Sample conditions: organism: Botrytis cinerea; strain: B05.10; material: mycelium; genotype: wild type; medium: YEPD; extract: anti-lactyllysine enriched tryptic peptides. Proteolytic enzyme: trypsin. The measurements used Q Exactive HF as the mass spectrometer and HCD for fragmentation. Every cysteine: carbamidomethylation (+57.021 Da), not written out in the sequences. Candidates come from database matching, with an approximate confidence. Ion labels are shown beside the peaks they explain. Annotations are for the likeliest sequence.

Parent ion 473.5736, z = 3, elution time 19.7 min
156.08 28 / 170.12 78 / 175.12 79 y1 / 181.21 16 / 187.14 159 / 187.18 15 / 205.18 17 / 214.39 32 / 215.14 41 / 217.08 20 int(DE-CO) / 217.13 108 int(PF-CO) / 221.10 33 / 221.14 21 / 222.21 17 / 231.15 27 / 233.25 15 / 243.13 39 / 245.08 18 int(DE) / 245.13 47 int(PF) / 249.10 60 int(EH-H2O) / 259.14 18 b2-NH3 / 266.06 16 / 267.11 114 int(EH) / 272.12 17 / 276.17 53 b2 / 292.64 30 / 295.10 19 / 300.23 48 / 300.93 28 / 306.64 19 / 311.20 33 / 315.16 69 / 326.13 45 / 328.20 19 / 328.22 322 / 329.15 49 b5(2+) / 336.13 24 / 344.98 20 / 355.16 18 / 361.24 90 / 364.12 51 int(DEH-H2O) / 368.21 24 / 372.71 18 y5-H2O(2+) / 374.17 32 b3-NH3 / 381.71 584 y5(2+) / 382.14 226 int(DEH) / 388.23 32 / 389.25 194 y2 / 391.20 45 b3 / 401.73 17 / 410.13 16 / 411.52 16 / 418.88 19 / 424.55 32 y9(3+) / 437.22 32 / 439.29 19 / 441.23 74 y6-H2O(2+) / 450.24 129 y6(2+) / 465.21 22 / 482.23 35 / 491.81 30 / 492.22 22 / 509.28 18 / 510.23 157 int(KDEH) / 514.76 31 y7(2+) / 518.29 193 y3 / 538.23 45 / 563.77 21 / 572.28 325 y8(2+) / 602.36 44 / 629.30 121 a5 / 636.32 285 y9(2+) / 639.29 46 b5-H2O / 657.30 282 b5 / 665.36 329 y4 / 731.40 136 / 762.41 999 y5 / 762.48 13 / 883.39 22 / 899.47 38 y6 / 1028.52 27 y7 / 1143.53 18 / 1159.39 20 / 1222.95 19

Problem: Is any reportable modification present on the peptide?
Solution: Yes. Modification(s): hydroxyisobutyrylation on K9.

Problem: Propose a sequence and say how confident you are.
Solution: FKDEHPFEK[+86.0368]R
How sure: probable
Lower-ranked matches: none close